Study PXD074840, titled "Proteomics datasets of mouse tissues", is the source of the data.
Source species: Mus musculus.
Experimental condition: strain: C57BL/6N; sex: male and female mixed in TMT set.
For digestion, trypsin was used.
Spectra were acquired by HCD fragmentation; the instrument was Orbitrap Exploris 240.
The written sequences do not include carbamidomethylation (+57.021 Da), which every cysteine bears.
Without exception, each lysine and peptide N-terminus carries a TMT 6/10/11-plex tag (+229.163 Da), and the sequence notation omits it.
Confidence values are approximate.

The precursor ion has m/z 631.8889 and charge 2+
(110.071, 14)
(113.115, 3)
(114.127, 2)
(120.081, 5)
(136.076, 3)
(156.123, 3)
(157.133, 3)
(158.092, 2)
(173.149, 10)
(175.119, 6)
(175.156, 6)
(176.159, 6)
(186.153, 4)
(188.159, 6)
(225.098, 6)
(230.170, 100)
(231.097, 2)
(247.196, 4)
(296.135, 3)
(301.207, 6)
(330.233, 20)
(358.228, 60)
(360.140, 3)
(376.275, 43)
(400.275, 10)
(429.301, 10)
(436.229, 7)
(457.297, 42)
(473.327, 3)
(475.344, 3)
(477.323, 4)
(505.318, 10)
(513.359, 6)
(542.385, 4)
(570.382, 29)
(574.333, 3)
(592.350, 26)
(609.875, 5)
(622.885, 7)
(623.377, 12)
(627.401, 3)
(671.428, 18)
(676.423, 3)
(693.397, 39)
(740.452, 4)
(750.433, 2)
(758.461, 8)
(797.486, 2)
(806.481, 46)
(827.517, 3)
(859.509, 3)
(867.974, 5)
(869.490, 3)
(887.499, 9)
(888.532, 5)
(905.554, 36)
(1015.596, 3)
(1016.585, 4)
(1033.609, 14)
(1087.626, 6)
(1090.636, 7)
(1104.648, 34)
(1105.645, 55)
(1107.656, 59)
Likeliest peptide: QVLTSEK, 99%
Molecular formula: C50[13C]8H101N11[15N]2O17
Monoisotopic mass: 1261.7647 Da
Bond coverage: 6 of 6
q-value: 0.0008
Source protein: Complement C3 (C3, P01027)
Protein positions: 68-74
Organism: Mus musculus
Measured neutral mass: 1261.763 Da
Residues the ladder does not order: none
Assignments: cleaved tag 230.170 | a1 330.233 | b1 358.228 | y1 376.275 | a2 429.301 | b2 457.297 | y2 505.318 | a3 542.385 | b3 570.382 | y3 592.350 | precursor-H2O^2 622.885 | precursor-NH3^2 623.377 | b4 671.428 | y4 693.397 | b5-H2O 740.452 | b5 758.461 | y5 806.481 | a6 859.509 | b6-H2O 869.490 | b6 887.499 | y6 905.554